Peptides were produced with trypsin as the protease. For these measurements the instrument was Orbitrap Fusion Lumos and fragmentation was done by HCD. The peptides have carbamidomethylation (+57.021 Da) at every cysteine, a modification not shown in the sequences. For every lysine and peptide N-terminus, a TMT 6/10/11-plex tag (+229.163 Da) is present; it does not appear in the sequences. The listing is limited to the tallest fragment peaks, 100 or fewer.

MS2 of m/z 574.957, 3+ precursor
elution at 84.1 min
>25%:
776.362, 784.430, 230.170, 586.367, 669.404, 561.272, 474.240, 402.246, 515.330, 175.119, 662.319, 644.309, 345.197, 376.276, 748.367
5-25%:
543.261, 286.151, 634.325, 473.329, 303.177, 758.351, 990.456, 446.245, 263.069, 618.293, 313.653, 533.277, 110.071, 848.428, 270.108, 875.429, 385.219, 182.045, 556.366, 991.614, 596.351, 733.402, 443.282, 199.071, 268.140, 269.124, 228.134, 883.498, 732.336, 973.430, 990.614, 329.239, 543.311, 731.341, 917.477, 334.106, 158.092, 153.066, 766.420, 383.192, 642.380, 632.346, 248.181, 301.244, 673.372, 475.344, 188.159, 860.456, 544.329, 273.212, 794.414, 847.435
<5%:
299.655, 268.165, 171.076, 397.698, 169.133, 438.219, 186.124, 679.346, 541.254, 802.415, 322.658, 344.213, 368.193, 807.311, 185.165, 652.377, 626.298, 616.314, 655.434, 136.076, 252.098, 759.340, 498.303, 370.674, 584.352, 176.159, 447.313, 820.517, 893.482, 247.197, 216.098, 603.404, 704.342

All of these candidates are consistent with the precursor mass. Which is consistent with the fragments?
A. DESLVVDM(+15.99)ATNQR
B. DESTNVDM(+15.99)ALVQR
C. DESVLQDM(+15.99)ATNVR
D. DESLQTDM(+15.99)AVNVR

B. b and y ions with a match: 5 for A, 14 for B, 4 for C and 5 for D.

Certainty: 0.99
Fragment matches:
* 776.362 = b5
* 784.430 = y7-CH4SO
* 230.170 = cleaved tag
* 586.367 = y5
* 669.404 = y6-CH4SO
* 561.272 = b3
* 474.240 = b2
* 402.246 = y3
* 515.330 = y4
* 175.119 = y1
* 662.319 = b4
* 644.309 = b4-H2O
* 345.197 = b1
* 748.367 = a5
* 543.261 = b3-H2O
* 286.151 = y2-NH3
* 634.325 = a4
* 303.177 = y2
* 758.351 = b5-H2O
* 990.456 = b7
* 446.245 = a2
* 263.069 = internal DM(+15.99)
* 533.277 = a3
* 848.428 = y7
* 875.429 = b6
* 385.219 = y3-NH3
* 733.402 = y6
* 228.134 = internal VQ
* 883.498 = y8-CH4SO
* 973.430 = b7-NH3
* 334.106 = internal DM(+15.99)A
* 158.092 = y1-NH3
* 847.435 = a6
* 616.314 = y11-H2O^2+
* 759.340 = b5-NH3
* 498.303 = y4-NH3
* 216.098 = internal TN